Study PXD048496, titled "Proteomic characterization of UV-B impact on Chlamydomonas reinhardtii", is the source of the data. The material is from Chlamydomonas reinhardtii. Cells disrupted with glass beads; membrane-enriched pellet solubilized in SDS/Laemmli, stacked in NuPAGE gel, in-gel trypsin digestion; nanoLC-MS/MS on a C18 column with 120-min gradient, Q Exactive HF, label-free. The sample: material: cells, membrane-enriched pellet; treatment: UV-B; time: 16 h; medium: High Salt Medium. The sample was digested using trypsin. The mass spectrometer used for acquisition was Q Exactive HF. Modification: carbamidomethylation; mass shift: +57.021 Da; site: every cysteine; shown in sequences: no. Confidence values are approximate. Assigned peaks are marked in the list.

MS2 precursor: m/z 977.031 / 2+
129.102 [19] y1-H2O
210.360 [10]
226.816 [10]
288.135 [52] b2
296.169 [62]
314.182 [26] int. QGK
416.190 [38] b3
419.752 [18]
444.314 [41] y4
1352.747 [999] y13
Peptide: TWQGKPENVQAAQAALLK (0.60)
Neutral mass: 1952.047 Da